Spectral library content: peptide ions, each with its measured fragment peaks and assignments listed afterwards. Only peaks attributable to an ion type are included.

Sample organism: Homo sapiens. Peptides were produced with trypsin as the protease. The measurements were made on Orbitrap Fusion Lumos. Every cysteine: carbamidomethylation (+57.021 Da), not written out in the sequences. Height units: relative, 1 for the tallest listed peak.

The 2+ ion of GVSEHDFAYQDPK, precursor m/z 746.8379
[129.102,0.24] a(2)
[130.086,0.05] y(1)-17
[147.112,0.14] y(1)
[157.096,0.03] b(2)
[226.118,0.03] b(3)-18
[226.155,0.15] y(2)-18
[244.094,0.03] int. QD
[244.165,1.00] y(2)
[253.093,0.07] int. HD
[354.141,0.03] int. SEH
[359.194,0.04] y(3)
[469.172,0.04] int. SEHD
[471.200,0.04] int. HDFA
[482.240,0.06] a(5)
[510.233,0.09] b(5)
[560.767,0.07] y(9)^2
[625.262,0.13] b(6)
[650.316,0.05] y(5)
[668.801,0.06] y(11)^2
[721.351,0.04] y(6)
[744.334,0.04] a(7)
[772.333,0.11] b(7)
[825.359,0.05] b(8)-18
[843.375,0.14] b(8)
[983.460,0.12] y(8)
[1006.424,0.07] b(9)
[1120.515,0.03] y(9)
[1134.492,0.03] b(10)
[1249.527,0.20] b(11)
[1250.532,0.20] b(11) M+1
Estimated probability: 0.99

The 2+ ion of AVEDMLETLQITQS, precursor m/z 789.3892
[143.117,0.78] a(2)
[171.112,0.46] b(2)
[187.143,0.17] int. TL-28
[197.128,0.19] int. TL-18
[212.102,0.16] int. TQ-18
[214.154,0.16] int. LQ-28
[215.138,0.26] int. TL
[216.097,0.78] y(2)-18
[217.081,0.58] y(2)-17
[230.113,1.00] int. TQ
[234.108,0.66] y(2)
[242.149,0.35] int. LQ
[245.077,0.20] int. ED
[247.073,0.10] int. DM
[317.146,0.23] y(3)-18
[318.130,0.28] y(3)-17
[325.187,0.20] int. TLQ-18
[335.155,0.50] y(3)
[343.198,0.45] int. TLQ
[358.107,0.11] int. EDM-18
[360.158,0.16] int. DML
[376.119,0.18] int. EDM
[415.181,0.47] b(4)
[448.239,0.10] y(4)
[456.282,0.23] int. TLQI
[472.243,0.13] int. ETLQ
[489.201,0.19] int. EDML
[518.228,0.16] a(5)
[546.223,0.31] b(5)
[576.294,0.13] y(5)
[659.305,0.25] b(6)
[871.389,0.44] b(8)-18
[889.398,0.37] b(8)
[984.470,0.34] b(9)-18
Estimated probability: 0.99